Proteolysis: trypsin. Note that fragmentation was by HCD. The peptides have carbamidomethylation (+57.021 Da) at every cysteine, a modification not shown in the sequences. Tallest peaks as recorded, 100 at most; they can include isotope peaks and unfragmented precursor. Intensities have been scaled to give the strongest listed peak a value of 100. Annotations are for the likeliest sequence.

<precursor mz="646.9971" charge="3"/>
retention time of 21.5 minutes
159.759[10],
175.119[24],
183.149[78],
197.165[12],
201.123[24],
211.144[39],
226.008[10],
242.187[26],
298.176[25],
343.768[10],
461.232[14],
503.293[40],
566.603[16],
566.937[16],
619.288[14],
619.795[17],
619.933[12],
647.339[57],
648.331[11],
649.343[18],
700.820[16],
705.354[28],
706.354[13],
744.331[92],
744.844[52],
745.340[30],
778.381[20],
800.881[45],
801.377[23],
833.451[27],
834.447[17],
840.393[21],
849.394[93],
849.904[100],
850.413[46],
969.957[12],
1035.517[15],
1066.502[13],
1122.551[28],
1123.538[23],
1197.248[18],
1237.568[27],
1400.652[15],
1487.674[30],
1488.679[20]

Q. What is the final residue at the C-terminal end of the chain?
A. R (arginine).

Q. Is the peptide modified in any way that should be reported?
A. None.

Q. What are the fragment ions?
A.
- 175.119: y1 +R
- 503.293: y4 +QSL
- 705.354: y6 +SD
- 833.451: y7 +K
- 1035.517: y9 +SD
- 1122.551: y10 +S
- 1237.568: y11 +D
- 619.288: y11++
- 1400.652: y12 +Y
- 700.820: y12++
- 1487.674: y13 +S
- 744.331: y13++
- 800.881: y14++ +L
- 849.394: y15++ +P
- 566.603: y15+++
- 242.187: b2 +IK
- 840.393: y15-H2O++
- 183.149: int. PL-CO
- 201.123: int. LS
- 211.144: int. PL
- 298.176: int. PLS
- 566.937: y15+++ iso1
- 619.795: y11++ iso1
- 706.354: y6 iso1
- 801.377: y14++ iso1
- 1488.679: y13 iso1

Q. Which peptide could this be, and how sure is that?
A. IKPLSYDSSDKSDQSLR
Estimated probability: 0.99